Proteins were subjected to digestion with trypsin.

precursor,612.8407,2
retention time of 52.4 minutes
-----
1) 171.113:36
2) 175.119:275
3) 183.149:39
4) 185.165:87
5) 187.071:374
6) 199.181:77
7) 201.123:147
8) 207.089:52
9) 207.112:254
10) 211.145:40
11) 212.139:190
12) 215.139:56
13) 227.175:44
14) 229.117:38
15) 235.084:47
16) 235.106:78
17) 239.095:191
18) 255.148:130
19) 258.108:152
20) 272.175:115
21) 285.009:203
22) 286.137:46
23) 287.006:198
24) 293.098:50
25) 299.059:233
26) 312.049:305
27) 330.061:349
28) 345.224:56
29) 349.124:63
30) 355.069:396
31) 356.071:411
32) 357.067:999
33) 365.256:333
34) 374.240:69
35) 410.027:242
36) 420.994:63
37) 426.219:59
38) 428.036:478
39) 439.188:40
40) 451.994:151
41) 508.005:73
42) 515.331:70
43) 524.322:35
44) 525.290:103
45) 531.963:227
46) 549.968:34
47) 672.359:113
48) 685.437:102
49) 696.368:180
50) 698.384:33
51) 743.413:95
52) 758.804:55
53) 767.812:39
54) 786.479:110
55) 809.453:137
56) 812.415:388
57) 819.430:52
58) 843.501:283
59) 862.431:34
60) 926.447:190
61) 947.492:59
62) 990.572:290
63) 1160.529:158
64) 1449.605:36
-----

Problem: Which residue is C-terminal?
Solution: Arginine [R].

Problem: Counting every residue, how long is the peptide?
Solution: Peptide length = 12 residues.

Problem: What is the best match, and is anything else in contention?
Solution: AYFGTGLGIAVR
Est. probability: 0.99

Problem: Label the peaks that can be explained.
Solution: 175.119 [y1]; 207.112 [a2]; 235.106 [b2]; 345.224 [y3]; 515.331 [y5]; 685.437 [y7]; 786.479 [y8]; 843.501 [y9]; 862.431 [b9-H2O]; 990.572 [y10]

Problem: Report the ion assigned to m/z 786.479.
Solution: It is y8 at m/z 786.479: the last 8 residues (TGLGIAVR), charge 1+.

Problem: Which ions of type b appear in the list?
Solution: b2.